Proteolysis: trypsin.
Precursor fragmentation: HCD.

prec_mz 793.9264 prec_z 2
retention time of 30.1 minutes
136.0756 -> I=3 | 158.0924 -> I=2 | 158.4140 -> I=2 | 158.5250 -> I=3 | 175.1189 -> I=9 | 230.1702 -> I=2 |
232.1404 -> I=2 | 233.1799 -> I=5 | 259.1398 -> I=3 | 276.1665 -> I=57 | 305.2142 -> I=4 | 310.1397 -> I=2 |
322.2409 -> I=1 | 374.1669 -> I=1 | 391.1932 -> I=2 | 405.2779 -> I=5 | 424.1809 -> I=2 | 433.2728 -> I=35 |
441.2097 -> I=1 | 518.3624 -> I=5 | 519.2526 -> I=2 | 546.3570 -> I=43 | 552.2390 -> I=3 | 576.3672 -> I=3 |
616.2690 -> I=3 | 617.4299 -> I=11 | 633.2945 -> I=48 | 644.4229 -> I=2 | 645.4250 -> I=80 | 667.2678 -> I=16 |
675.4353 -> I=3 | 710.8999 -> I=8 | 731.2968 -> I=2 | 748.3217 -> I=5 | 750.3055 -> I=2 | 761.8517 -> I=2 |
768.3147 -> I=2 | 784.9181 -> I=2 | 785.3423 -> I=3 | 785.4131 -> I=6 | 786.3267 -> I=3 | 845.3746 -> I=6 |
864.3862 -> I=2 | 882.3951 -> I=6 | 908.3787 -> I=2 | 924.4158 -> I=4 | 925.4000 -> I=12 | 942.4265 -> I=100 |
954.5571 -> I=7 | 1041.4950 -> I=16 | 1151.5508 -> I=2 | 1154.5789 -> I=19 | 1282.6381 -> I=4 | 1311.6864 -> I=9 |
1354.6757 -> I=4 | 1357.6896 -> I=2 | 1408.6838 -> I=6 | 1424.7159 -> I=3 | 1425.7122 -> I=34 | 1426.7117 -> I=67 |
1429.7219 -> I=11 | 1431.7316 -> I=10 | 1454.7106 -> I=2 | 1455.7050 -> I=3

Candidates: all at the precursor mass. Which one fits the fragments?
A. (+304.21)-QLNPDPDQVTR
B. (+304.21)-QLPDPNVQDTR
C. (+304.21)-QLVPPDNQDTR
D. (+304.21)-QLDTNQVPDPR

Which one? C, (+304.21)-QLVPPDNQDTR. Matching the b and y ions to the spectrum gives 7 for A, 9 for B, 15 for C and 5 for D.

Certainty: secure, 99%
Fragment matches:
158.0924: y1-NH3
175.1189: y1
259.1398: y2-NH3
276.1665: y2
305.2142: whole tag
310.1397: int. PPD
374.1669: y3-NH3
391.1932: y3
405.2779: a1
424.1809: int. PPDN
433.2728: b1
518.3624: a2
519.2526: y4
546.3570: b2
552.2390: int. PPDNQ
616.2690: y5-NH3
617.4299: a3
633.2945: y5
645.4250: b3
667.2678: int. PPDNQD
731.2968: y6-NH3
748.3217: y6
784.9181: p-H2O^2
785.4131: p-NH3^2
845.3746: y7
924.4158: y8-H2O
925.4000: y8-NH3
942.4265: y8
954.5571: b6
1041.4950: y9
1154.5789: y10
1311.6864: b9